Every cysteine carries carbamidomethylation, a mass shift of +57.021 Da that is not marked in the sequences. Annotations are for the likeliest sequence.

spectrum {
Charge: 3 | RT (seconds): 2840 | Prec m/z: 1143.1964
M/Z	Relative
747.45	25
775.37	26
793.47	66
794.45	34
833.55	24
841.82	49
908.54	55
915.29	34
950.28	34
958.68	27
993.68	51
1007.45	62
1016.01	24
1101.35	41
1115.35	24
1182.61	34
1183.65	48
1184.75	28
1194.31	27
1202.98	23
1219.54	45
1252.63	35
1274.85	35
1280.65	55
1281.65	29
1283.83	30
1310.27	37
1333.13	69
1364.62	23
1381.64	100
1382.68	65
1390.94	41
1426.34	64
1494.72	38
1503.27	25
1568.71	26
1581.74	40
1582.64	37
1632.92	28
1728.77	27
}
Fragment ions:
y6	793.47
y7 +D	908.54
y8 +V	1007.45
y10 +CL	1280.65
y11 +T	1381.64
y12 +I	1494.72
y13 +S	1581.74
y14 +F	1728.77
y16^2+ +QE	993.68
y19^2+ +GEG	1115.35
y20^2+ +H	1183.65
y21^2+ +A	1219.54
y6-H2O	775.37
y11-NH3	1364.62
b18-H2O^2+	958.68
y6 isotope	794.45
y10 isotope	1281.65
y13 isotope	1582.64
ID: QSSFKADVQAHGEGQEFSITCLVDEEEMKK - 90%
Share of listed intensity explained: 50%
Bonds covered: 12 of 29
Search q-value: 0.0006
Species: Homo sapiens
Observed mass: 3426.567 Da

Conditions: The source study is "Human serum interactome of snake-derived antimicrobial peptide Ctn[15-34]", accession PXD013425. The sample derives from Homo sapiens. The proteins were cleaved with trypsin. The instrument was LTQ Orbitrap Velos, and the fragmentation method was CID. Low-resolution MS/MS; allow 0.5 m/z on fragment masses.